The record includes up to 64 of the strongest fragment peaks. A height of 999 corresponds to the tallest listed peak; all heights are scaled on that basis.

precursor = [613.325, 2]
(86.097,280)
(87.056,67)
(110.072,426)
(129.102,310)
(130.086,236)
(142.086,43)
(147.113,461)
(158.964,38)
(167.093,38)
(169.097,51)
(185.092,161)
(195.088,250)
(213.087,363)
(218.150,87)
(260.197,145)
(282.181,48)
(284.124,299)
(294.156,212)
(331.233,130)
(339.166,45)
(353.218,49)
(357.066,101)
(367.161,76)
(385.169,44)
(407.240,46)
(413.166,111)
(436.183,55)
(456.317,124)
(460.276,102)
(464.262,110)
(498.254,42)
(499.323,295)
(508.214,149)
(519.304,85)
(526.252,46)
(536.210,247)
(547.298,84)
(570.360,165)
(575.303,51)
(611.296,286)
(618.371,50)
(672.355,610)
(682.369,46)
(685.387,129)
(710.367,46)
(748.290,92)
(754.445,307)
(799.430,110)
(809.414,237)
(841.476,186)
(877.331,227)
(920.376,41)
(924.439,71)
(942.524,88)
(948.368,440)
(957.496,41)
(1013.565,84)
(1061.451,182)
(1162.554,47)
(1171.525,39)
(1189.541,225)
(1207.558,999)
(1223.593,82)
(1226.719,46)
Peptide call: [Delta:H(2)C(2)]-ADATSPSNPVLK
ID confidence: fairly high
Other candidates: n/a
Theoretical neutral mass: 1224.6350 Da
Share of listed intensity explained: 33%
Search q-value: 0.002
From protein: Uncharacterized protein (NVIE_016740, A0A060HS03)
Species: Nitrososphaera viennensis
Fragment annotation: 147.113 is y1, 260.197 is y2, 456.317 is y4, 570.360 is y5, 754.445 is y7, 841.476 is y8, 942.524 is y9, 1013.565 is y10, 213.087 is b2, 284.124 is b3, 385.169 is b4, 129.102 is y1-H2O, 130.086 is y1-NH3, 367.161 is b4-H2O, 185.092 is a2, 86.097 is Imm-L/I, 87.056 is Imm-N

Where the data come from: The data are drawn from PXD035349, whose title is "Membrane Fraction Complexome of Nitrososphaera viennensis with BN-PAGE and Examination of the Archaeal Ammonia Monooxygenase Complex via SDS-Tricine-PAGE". Sample organism: Nitrososphaera viennensis EN76. Experimental condition: strain: EN76; material: membrane fraction; medium: freshwater medium with ammonium chloride and pyruvate; setting: continuous bioreactor culture; extract: n-dodecyl-beta-D-maltoside solubilised membrane proteins, gel bands. Cleaved with trypsin. Measured on Q Exactive HF. Where isotope peaks gave a fragment's charge, it was converted to its singly charged m/z.